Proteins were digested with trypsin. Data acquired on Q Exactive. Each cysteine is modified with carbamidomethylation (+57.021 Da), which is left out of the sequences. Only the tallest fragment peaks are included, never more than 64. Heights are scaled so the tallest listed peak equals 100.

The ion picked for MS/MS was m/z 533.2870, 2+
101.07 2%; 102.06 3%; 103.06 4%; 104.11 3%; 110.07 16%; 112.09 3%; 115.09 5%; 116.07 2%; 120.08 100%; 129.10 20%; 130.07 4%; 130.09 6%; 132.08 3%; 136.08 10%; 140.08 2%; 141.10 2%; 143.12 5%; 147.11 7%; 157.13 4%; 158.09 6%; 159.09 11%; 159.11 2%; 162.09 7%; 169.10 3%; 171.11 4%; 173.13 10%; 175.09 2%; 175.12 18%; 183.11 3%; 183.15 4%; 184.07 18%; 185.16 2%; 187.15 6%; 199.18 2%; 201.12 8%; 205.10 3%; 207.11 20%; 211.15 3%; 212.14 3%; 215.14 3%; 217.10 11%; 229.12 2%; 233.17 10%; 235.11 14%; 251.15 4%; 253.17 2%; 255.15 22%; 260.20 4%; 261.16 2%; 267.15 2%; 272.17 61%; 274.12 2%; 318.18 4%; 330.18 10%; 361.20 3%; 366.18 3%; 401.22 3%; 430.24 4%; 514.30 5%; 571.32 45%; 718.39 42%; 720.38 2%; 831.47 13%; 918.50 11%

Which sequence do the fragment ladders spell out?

In neutral form, the 2+ precursor at m/z 533.2870 has a mass of 1064.559 Da.

The y series is read from the C-terminus and starts from water plus a proton (19.018):
y1 175.12: +156.10 = R
y2 272.17: +97.05 = P
y3 401.22: +129.05 = E
y4 514.30: +113.08 = L/I
y5 571.32: +57.02 = G
y6 718.39: +147.07 = F
y7 831.47: +113.08 = L/I
y8 918.50: +87.03 = S
What is left from the last y ion to MH+: 147.07 = F

Matched to FSLFGIEPR, 1064.565 Da calc. Caveat: nothing in these steps tells L from I.

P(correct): 99%
Ions assigned: imm(E) at 102.06, imm(R-NH3) at 112.09, imm(F) at 120.08, internal-GI-CO at 143.12, y1-NH3 at 158.09, internal-GI at 171.11, internal-SL-CO at 173.13, y1 at 175.12, internal-SL-H2O at 183.11, internal-SL at 201.12, internal-FG at 205.10, a2 at 207.11, b2-H2O at 217.10, internal-LF-CO at 233.17, b2 at 235.11, y2-NH3 at 255.15, internal-LF at 261.16, y2 at 272.17, internal-LFG at 318.18, b3-H2O at 330.18, y3 at 401.22, y4 at 514.30, y5 at 571.32, y6 at 718.39, y7 at 831.47, y8 at 918.50